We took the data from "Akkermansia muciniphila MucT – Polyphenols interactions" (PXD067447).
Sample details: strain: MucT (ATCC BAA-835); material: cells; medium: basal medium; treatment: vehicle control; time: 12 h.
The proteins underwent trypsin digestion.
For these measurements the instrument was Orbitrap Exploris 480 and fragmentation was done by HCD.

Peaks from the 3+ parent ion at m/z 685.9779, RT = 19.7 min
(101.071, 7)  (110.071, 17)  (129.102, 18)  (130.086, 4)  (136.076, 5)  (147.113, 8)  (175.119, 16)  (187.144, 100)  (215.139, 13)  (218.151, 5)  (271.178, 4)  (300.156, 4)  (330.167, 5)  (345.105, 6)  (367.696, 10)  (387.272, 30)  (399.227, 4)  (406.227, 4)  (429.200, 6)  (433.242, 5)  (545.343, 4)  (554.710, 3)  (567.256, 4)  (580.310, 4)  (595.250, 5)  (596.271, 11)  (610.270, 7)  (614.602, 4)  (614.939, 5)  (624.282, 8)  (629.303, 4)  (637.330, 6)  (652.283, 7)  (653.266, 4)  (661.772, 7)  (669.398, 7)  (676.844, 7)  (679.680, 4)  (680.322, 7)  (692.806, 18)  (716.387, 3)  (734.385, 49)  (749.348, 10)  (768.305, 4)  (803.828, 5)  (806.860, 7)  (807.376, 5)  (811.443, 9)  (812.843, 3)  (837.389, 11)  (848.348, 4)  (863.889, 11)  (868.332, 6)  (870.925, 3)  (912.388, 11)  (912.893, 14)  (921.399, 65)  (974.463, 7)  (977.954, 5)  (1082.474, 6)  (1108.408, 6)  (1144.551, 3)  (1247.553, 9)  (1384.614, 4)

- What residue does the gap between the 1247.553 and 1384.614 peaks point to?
  The spacing of 137.061 matches histidine (H), whose residue mass is 137.059.

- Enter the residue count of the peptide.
  20 residues long.

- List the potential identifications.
  TIDNDLHGTDHCPGFGSAAK, 99%

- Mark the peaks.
  110.071 -> imm H | 129.102 -> y1-H2O | 130.086 -> y1-NH3 | 147.113 -> y1 | 187.144 -> a2 | 215.139 -> b2 | 218.151 -> y2 | 271.178 -> y3-H2O | 330.167 -> b3 | 345.105 -> internal DND | 367.696 -> y8++ | 433.242 -> y5 | 580.310 -> y6 | 610.270 -> b11++ | 614.602 -> y18+++ | 614.939 -> y18+++ 13C | 624.282 -> y13++ | 637.330 -> y7 | 653.266 -> b12-NH3++ | 661.772 -> b12++ | 692.806 -> y14++ | 716.387 -> y8-H2O | 734.385 -> y8 | 749.348 -> y15++ | 803.828 -> b15-NH3++ | 806.860 -> y16++ | 837.389 -> y9 | 863.889 -> y17++ | 912.388 -> y18-H2O++ | 912.893 -> y18-NH3++ | 921.399 -> y18++ | 974.463 -> y10 | 977.954 -> y19++ | 1082.474 -> b10 | 1247.553 -> y13 | 1384.614 -> y14